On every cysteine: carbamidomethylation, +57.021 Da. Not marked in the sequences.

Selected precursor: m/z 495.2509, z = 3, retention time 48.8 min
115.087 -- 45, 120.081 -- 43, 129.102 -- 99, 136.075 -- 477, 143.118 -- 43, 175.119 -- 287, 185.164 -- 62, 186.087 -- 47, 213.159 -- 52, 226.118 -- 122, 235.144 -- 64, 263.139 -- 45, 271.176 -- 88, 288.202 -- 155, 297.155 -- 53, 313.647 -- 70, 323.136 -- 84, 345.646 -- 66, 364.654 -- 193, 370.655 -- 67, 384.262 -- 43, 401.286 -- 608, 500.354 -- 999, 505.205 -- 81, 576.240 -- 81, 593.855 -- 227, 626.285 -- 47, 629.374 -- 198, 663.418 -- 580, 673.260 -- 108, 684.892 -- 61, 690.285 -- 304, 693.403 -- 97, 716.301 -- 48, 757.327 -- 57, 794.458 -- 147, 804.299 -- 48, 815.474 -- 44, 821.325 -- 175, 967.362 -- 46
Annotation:
| m/z | ion |
|---|---|
| 175.119 | y1 |
| 288.202 | y2 |
| 401.286 | y3 |
| 500.354 | y4 |
| 663.418 | y5 |
| 794.458 | y6 |
| 505.205 | b4 |
| 576.240 | b5 |
| 690.285 | b6 |
| 345.646 | b6++ |
| 821.325 | b7 |
| 271.176 | y2-NH3 |
| 384.262 | y3-NH3 |
| 226.118 | b2-NH3 |
| 626.285 | b6-CH4SO |
| 673.260 | b6-NH3 |
| 757.327 | b7-CH4SO |
| 804.299 | b7-NH3 |
| 967.362 | b8-NH3 |
| 185.164 | int. VL-CO |
| 186.087 | int. AN |
| 213.159 | int. VL |
| 235.144 | int. YV-CO |
| 263.139 | int. YV |
| 136.075 | Y immonium |
ID: KNDM[Oxidation]ANMYVLLR
Certainty: high, 99%
Calculated mass: 1482.7323 Da
Precursor error: -1.0 ppm
Matched intensity: 78%
Protein match: Cullin-2 (CUL2, Q13617)
Residues: 291-302
Neutral mass: 1482.731 Da
Stretches of unproven order: K1-M4

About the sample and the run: Sample source (organism): Homo sapiens. Peptides were produced with trypsin as the protease. Fragmentation technique: HCD.